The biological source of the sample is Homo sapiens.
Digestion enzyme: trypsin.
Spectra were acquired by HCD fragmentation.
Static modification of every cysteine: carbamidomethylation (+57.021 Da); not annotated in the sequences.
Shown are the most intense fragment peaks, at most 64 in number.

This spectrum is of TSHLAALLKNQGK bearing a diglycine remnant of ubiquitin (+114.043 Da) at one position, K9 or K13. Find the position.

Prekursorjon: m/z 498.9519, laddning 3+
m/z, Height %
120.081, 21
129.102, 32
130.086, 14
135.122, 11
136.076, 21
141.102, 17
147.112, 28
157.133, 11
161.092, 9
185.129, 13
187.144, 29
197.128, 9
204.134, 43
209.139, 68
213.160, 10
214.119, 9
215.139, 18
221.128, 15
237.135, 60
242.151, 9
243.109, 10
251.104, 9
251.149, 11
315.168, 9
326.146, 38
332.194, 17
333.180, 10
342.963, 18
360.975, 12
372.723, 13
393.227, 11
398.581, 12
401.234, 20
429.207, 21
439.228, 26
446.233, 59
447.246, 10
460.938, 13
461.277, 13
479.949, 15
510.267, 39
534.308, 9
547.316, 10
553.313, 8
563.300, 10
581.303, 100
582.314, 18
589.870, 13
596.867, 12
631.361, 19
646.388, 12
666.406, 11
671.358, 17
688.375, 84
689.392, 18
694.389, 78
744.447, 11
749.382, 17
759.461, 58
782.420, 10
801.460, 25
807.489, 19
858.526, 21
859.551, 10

So it is K9: TSHLAALLK[+114.0429]NQGK. Fits K9, not K13: y1 at 147.112, y2 at 204.134 and y3 at 332.194.

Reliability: 99%
Fragment annotation: 129.102 -> y1-H2O, 130.086 -> y1-NH3, 147.112 -> y1, 157.133 -> int(LA-CO), 161.092 -> a2, 185.129 -> int(LA), 204.134 -> y2, 243.109 -> int(NQ), 251.149 -> int(HL), 315.168 -> y3-NH3, 326.146 -> b3, 332.194 -> y3, 393.227 -> int(HLAA), 401.234 -> y6++, 429.207 -> y4-NH3, 439.228 -> b4, 446.233 -> y4, 510.267 -> b5, 553.313 -> a6, 563.300 -> b6-H2O, 581.303 -> b6, 582.314 -> b6 isotope, 671.358 -> y5-NH3, 688.375 -> y5, 694.389 -> b7, 801.460 -> y6, 807.489 -> b8
Looks chimeric with: HVLVTLGEK, 2+, precursor 498.30. Ions: 237.135 -> b2, 333.180 -> y3, 547.316 -> y5, 759.461 -> y7, 858.526 -> y8